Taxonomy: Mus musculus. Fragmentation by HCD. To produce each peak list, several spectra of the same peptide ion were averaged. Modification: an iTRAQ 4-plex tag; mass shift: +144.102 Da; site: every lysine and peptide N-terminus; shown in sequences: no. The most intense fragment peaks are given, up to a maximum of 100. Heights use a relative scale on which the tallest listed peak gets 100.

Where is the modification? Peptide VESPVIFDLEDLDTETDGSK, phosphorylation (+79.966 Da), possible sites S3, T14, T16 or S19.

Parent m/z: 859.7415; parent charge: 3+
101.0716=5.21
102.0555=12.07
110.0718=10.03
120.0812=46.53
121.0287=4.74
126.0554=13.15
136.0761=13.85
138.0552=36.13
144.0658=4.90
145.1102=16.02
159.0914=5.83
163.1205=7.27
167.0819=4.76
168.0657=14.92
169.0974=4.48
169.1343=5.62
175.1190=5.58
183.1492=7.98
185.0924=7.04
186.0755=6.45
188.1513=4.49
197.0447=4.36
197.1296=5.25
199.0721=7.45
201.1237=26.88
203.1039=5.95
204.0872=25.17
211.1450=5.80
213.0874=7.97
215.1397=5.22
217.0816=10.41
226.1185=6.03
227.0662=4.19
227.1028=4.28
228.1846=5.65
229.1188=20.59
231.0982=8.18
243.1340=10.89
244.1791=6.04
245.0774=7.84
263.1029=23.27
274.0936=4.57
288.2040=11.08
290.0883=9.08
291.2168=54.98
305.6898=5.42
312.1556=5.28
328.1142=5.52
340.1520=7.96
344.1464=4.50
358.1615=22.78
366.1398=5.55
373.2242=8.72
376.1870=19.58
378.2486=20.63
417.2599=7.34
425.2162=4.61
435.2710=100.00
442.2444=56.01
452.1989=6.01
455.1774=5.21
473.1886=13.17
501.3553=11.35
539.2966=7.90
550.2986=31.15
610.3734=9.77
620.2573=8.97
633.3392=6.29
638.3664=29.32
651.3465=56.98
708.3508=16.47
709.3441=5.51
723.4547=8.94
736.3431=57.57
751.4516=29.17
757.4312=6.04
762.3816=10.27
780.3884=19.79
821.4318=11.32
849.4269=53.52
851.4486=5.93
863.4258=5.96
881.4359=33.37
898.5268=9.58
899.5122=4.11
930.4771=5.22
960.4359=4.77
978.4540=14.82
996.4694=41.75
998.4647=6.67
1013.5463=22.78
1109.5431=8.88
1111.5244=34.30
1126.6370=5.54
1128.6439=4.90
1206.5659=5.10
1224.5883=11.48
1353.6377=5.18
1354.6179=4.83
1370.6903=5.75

The peptide is VES[Phospho]PVIFDLEDLDTETDGSK; the site is S3. S3, not T14, is consistent with b5 at 736.3431, b6 at 849.4269 and b8 at 1111.5244. Ion evidence (y5 at 651.3465, b5 at 736.3431 and b6 at 849.4269) fits S3, not T16. Placement on S3 fits y3 at 435.2710, y5 at 651.3465 and b5 at 736.3431; placement on S19 does not.

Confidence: 99%
Interpreted peaks:
  291.2168 y1 +K
  378.2486 y2 +S
  435.2710 y3 +G
  550.2986 y4 +D
  651.3465 y5 +T
  780.3884 y6 +E
  881.4359 y7 +T
  1109.5431 y9 +LD
  244.1791 b1 +V
  373.2242 b2 +E
  736.3431 b5 +S[Phospho]PV
  849.4269 b6 +I
  1111.5244 b8 +FD
  417.2599 y3-H2O
  633.3392 y5-H2O
  762.3816 y6-H2O
  863.4258 y7-H2O
  442.2444 b3-H3PO4
  539.2966 b4-H3PO4
  638.3664 b5-H3PO4
  751.4516 b6-H3PO4
  898.5268 b7-H3PO4
  1013.5463 b8-H3PO4
  1126.6370 b9-H3PO4
  1370.6903 b11-H3PO4
  708.3508 a5
  821.4318 a6
  169.1343 int PV-CO
  197.1296 int PV
  199.0721 int DT-H2O
  201.1237 int DL-CO
  203.1039 int TE-CO
  213.0874 int TE-H2O
  215.1397 int LE-CO
  217.0816 int DT
  227.0662 int ED-H2O
  229.1188 int DL
  231.0982 int TE
  243.1340 int LE
  245.0774 int ED
  263.1029 int FD
  340.1520 int DLE-H2O
  344.1464 int DLD
  358.1615 int DLE
  376.1870 int IFD
  473.1886 int DLED
  102.0555 immonium E
  120.0812 immonium F
  145.1102 cleaved tag
  709.3441 a5 isotope